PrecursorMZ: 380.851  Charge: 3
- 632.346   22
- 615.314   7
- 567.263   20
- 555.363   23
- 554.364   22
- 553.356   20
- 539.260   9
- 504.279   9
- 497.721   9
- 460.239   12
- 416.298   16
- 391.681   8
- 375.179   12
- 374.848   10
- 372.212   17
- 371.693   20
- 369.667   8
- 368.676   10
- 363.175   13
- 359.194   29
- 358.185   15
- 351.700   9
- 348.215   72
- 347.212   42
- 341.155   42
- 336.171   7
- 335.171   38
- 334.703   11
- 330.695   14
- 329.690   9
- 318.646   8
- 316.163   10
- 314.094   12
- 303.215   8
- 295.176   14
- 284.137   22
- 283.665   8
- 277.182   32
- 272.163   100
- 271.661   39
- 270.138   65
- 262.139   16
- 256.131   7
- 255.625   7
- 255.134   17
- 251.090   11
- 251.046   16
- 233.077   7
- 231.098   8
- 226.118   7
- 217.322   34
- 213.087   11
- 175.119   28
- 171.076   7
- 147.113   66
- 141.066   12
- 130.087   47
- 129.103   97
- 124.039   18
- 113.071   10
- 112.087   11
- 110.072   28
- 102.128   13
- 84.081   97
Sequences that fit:
  SGREHNTPDK: 99%
Modifications: none; Theoretical neutral mass: 1139.5319 Da; Matched intensity: 36%; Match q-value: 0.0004; Neutral mass: 1139.531 Da; Residues whose order the peaks leave open: S1-H5
Ions assigned:
K-NH3 immonium	84.081
H immonium	110.072
R-NH3 immonium	112.087
y1-H2O	129.103
y1-NH3	130.087
y1	147.113
y2	262.139
b5^2	284.137
b6^2	341.155
y3	359.194
parent-H2O^3	374.848
parent-NH3^3	375.179
b7^2	391.681
y4	460.239
b9^2	497.721
b5	567.263

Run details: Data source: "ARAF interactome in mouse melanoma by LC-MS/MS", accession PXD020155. The specimen is from Mus musculus. Enzymatic digestion was performed using trypsin. Instrument = Q Exactive HF-X; fragmentation = HCD.